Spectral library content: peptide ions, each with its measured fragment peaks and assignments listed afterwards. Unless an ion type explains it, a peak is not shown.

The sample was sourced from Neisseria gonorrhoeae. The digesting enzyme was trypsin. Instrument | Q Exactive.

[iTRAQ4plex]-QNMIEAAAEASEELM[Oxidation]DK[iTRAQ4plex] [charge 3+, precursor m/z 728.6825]
[145.11,291] (whole tag)
[291.21,1000] (y1)
[387.21,107] (b2)
[406.24,170] (y2)
[489.28,98] (y3-CH4SO)
[518.25,260] (b3)
[602.36,79] (y4-CH4SO)
[631.34,213] (b4)
[760.38,578] (b5)
[831.41,369] (b6)
[902.45,264] (b7)
[947.47,87] (y7-CH4SO)
[973.48,84] (b8)
Reliability: 99%

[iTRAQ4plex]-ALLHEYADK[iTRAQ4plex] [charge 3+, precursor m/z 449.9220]
[110.07,1000] (imm H)
[136.08,211] (imm Y)
[145.11,200] (whole tag)
[188.15,80] (a1)
[216.15,232] (b1)
[249.10,43] (int(HE-H2O))
[251.15,15] (int(LH))
[267.11,28] (int(HE))
[291.22,885] (y1)
[301.24,93] (a2)
[329.23,717] (b2)
[389.22,29] (y2-NH3)
[406.24,252] (y2)
[414.32,281] (a3)
[442.32,923] (b3)
[459.27,14] (y3-H2O)
[477.28,381] (y3)
[551.38,225] (a4)
[579.37,442] (b4)
[640.34,289] (y4)
[708.41,193] (b5)
[751.37,76] (y5-H2O)
[769.39,94] (y5)
[853.47,52] (b6-H2O)
Reliability: 99%

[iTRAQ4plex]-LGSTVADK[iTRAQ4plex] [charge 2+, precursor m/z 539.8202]
[145.11,404] (whole tag)
[230.20,108] (a1)
[258.19,78] (b1)
[291.21,1000] (y1)
[384.24,78] (b3-H2O)
[406.24,190] (y2)
[477.28,328] (y3)
[485.28,95] (b4-H2O)
[503.29,68] (b4)
[576.35,102] (y4)
[677.39,70] (y5)
[764.43,68] (y6)
[788.42,113] (b7)
[821.46,407] (y7)
Reliability: 99%

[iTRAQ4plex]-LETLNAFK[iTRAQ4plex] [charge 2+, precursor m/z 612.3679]
[120.08,72] (imm F)
[145.11,553] (whole tag)
[230.20,170] (a1)
[258.19,168] (b1)
[291.22,1000] (y1)
[387.24,173] (b2)
[438.28,457] (y2)
[470.27,234] (b3-H2O)
[488.29,172] (b3)
[509.32,280] (y3)
[601.37,71] (b4)
[606.34,80] (y4-NH3)
[623.36,373] (y4)
[715.41,244] (b5)
[736.45,181] (y5)
[786.45,109] (b6)
[837.50,201] (y6)
[949.51,74] (y7-NH3)
[966.54,319] (y7)
[1223.72,947] (prec)
Reliability: 99%